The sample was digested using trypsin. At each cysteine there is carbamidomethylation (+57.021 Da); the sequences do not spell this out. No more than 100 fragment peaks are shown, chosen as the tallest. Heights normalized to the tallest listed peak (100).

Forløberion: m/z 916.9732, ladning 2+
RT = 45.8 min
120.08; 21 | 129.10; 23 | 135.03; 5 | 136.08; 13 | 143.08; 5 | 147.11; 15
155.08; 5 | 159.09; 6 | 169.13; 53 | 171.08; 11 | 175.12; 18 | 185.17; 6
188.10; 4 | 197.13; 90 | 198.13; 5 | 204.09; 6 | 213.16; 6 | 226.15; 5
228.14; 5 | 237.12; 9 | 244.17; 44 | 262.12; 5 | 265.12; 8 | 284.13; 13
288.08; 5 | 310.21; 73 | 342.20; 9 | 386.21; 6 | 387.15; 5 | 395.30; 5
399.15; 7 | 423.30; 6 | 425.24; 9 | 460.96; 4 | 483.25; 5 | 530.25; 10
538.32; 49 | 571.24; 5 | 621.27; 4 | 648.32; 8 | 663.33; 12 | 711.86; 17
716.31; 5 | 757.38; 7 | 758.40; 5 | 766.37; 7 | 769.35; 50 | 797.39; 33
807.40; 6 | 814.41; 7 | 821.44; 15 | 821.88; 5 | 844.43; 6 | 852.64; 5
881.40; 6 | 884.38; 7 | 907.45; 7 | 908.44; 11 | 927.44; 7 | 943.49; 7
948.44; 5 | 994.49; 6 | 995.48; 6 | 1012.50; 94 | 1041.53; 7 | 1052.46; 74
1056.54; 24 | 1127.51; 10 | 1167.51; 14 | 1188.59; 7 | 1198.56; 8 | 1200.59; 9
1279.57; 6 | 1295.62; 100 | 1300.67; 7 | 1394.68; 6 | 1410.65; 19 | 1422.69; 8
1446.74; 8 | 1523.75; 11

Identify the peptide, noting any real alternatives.
PVILDPADPTGNLGGGDPK
Conf.: 99%

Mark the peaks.
| m/z | ion |
|---|---|
| 129.10 | y1-18 |
| 147.11 | y1 |
| 169.13 | a2 |
| 185.17 | int VI-28 |
| 197.13 | b2 |
| 213.16 | int VI |
| 226.15 | y2-18 |
| 244.17 | y2 |
| 284.13 | int DPA |
| 310.21 | b3 |
| 342.20 | int ILD |
| 395.30 | a4 |
| 399.15 | int DPAD |
| 423.30 | b4 |
| 530.25 | y6 |
| 538.32 | b5 |
| 648.32 | y14^2+ |
| 757.38 | y8 |
| 797.39 | y9-17 |
| 814.41 | y9 |
| 821.44 | b8 |
| 994.49 | y11-18 |
| 995.48 | y11-17 |
| 1012.50 | y11 |
| 1198.56 | y13 |
| 1295.62 | y14 |
| 1410.65 | y15 |
| 1523.75 | y16 |

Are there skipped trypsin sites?
Count: 0.

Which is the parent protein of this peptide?
2'-5'-oligoadenylate synthase 1 (OAS1, P00973), residues 296 to 314.